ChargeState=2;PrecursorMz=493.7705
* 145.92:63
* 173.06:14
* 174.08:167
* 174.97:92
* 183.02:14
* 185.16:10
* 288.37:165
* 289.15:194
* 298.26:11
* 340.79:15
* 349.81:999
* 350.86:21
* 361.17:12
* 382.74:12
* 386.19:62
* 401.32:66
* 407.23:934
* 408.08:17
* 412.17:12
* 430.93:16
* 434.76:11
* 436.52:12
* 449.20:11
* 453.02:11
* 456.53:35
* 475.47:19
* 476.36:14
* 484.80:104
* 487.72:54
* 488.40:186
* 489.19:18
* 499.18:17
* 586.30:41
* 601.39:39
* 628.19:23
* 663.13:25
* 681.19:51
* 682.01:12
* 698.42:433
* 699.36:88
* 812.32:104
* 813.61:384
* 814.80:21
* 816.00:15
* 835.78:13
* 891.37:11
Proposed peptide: (ac)-MDPLSLLR [near certain]
PTMs: acetylation on the N-terminus | Chemical formula: C43H75N11O13S | Calculated monoisotopic mass: 985.5267 Da | Mass error: -0.2 ppm | Bond coverage: 7 of 7 | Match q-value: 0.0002 | Species: Paratrimastix pyriformis | Neutral mass: 985.526 Da | Residues whose order the peaks leave open: none
Ion assignments:
288.37 → y2
401.32 → y3
488.40 → y4
601.39 → y5
698.42 → y6
349.81 → y6++
813.61 → y7
407.23 → y7++
174.08 → b1
289.15 → b2
386.19 → b3
586.30 → b5
812.32 → b7
484.80 → parent-H2O++
814.80 → y7 M+1

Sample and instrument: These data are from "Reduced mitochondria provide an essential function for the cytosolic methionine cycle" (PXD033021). Sample source (organism): Paratrimastix pyriformis. Sample details: material: cells; tmt channels: differential centrifugation subcellular fractions (LOPIT). The peptides come from proteins digested with trypsin. Spectra from Orbitrap Fusion, fragmentation method CID. Fragment masses are of low resolution, good to about 0.5 m/z.